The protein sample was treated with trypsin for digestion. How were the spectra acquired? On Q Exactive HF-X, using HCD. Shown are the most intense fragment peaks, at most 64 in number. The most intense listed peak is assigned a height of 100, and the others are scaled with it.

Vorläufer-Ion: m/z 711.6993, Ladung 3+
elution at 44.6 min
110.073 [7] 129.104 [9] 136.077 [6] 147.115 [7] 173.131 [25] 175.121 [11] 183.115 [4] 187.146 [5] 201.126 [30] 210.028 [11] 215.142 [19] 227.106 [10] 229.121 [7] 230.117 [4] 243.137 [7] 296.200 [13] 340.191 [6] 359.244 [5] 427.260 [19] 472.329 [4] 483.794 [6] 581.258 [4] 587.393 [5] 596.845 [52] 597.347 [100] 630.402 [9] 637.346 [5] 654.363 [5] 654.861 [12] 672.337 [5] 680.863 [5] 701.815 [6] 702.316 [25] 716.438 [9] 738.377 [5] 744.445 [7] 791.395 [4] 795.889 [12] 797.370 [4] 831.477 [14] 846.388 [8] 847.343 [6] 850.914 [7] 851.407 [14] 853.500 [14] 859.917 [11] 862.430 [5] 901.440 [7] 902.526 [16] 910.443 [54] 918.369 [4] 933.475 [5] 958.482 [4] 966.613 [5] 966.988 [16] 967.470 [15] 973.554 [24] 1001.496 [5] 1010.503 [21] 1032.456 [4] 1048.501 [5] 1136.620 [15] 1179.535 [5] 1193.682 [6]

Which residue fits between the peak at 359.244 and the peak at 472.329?
The two peaks differ by 113.085; this matches leucine or isoleucine (L/I), residue mass 113.084.

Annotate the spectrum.
175.121: y1 +R
359.244: y3 +AL
472.329: y4 +L
630.402: y6 +GT
744.445: y7 +N
831.477: y8 +S
973.554: y10 +AA
1136.620: y11 +Y
637.346: y12(2+) +H
680.863: y13(2+) +S
738.377: y14(2+) +D
795.889: y15(2+) +D
859.917: y16(2+) +Q
910.443: y17(2+) +T
966.988: y18(2+) +I
1010.503: y19(2+) +S
201.126: b2 +LS
850.914: y16-H2O(2+)
851.407: y16-NH3(2+)
901.440: y17-H2O(2+)
1001.496: y19-H2O(2+)
183.115: b2-H2O
296.200: b3-H2O
173.131: a2
187.146: internal IT-CO
215.142: internal IT
230.117: internal TQ
110.073: immonium H
136.077: immonium Y

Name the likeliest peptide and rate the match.
* LSITQDDSHYAASNGTLALR - 99%

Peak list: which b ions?
b2.